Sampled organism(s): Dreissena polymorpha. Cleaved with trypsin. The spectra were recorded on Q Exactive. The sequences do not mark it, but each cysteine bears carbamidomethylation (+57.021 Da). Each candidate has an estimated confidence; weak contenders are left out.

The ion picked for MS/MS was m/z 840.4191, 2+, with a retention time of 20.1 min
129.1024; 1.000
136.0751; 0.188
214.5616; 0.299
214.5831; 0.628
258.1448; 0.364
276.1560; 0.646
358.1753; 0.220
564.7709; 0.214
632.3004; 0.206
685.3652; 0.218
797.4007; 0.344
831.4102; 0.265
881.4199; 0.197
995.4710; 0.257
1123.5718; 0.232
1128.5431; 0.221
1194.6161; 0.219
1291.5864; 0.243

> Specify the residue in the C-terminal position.
Lysine (K).

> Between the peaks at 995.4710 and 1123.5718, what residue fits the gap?
The distance between the peaks is 128.1008, which fits the residue mass of lysine (K), 128.0950.

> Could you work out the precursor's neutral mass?
1678.824 Da; that is (m/z − 1.00728) times 2.

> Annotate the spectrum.
- y2 +EK, 276.1560
- y7, 881.4199
- y8 +N, 995.4710
- y9 +K, 1123.5718
- y10 +A, 1194.6161
- b4, 358.1753
- b7 +QAK, 685.3652
- b11, 1128.5431
- b11²⁺, 564.7709
- b12 +Y, 1291.5864
- y1-H2O, 129.1024
- y2-H2O, 258.1448
- precursor-H2O²⁺, 831.4102
- Imm-Y, 136.0751

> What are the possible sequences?
GGKDQAKNEAEYIEK
How sure: secure, 99%

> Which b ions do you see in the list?
b4, b7, b11 and b12.

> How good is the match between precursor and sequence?
+4.4 ppm, based on a calculated m/z of 840.4154.

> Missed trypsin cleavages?
Missed after K3 and K7; count 2.